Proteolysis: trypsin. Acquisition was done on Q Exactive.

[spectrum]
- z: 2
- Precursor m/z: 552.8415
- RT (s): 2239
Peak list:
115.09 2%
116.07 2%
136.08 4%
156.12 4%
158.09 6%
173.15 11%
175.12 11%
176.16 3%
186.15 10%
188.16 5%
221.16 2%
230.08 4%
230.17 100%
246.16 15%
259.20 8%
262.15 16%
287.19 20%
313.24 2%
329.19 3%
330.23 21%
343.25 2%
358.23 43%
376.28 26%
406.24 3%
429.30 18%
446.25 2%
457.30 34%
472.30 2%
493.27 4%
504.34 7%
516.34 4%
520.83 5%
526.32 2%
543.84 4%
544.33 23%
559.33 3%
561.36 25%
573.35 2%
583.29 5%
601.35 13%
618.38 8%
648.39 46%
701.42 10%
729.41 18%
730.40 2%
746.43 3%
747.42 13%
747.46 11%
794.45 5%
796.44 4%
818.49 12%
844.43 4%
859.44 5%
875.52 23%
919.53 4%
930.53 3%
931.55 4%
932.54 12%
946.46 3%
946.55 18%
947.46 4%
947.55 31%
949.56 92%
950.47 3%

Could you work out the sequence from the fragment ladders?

The precursor at m/z 552.8415 with charge 2+ has a neutral mass of 1103.668 Da.

y-ion series, C-terminus onward, starting at 19.018 (water plus a proton):
y1 376.28: +357.26 = K(+229.16)
y2 504.34: +128.06 = Q
y3 561.36: +57.02 = G
y4 648.39: +87.03 = S
y5 747.46: +99.07 = V
y6 818.49: +71.03 = A
End of the y ladder to MH+: 286.19 = G with the terminal +229.16

Beginning at a proton (1.007), read the b ions from the N-terminus:
b1 287.19: +286.18 = G with the terminal +229.16
b2 358.23: +71.04 = A
b3 457.30: +99.07 = V
b4 544.33: +87.03 = S
b5 601.35: +57.02 = G
b6 729.41: +128.06 = Q
Gap from the last b ion to MH+ - H2O: 357.26 = K(+229.16)

Peptide: [TMT6plex]-GAVSGQK[TMT6plex] | calculated mass: 1103.670 Da.

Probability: 99%
Peaks accounted for:
230.17 whole tag
648.39 y(4)
358.23 b(2)
457.30 b(3)
376.28 y(1)
561.36 y(3)
544.33 b(4)
330.23 a(2)
287.19 b(1)
729.41 b(6)
429.30 a(3)
601.35 b(5)
818.49 y(6)
747.46 y(5)
701.42 a(6)
259.20 a(1)
504.34 y(2)
543.84 parent-H2O(2+)
516.34 a(4)
526.32 b(4)-H2O
573.35 a(5)